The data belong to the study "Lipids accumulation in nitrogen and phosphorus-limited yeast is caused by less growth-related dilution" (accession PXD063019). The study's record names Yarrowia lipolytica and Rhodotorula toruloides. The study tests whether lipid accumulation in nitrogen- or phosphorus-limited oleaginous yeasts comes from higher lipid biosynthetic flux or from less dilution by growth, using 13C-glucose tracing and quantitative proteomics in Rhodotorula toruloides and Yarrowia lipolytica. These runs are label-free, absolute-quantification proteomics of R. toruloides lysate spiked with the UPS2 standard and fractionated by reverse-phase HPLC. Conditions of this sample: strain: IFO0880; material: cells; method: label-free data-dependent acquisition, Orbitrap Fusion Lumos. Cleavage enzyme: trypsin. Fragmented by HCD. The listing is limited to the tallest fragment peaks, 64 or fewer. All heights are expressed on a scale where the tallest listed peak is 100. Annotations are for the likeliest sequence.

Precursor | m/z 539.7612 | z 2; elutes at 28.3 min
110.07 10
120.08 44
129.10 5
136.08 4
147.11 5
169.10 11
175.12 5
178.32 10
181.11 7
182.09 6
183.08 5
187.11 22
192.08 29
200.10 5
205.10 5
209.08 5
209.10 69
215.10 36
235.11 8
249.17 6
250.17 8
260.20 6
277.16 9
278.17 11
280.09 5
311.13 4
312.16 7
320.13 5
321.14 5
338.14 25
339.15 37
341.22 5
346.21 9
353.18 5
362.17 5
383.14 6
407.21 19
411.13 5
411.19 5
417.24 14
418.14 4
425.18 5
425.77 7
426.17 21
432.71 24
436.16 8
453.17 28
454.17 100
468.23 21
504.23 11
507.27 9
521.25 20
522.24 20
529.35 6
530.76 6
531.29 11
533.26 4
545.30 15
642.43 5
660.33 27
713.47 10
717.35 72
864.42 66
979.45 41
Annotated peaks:
147.11  y1+
346.21  y4+
417.24  y5+
545.30  y6+
660.33  y7+
717.35  y8+
864.42  y9+
432.71  y9++
979.45  y10+
215.10  b2+
362.17  b3+
129.10  y1-H2O+
187.11  a2+
530.76  p-H2O++
200.10  int AGA
120.08  imm(F)
Top hit: VDFGDQAGAAK
Est. probability: 0.99
Modified residues: none; Molecular formula: C46H71N13O17; Calculated mass: 1077.5091 Da; Share of listed intensity explained: 38%; Bonds covered: 8 of 10; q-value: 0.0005; Precursor neutral mass: 1077.508 Da; Residues the ladder does not order: G8-A10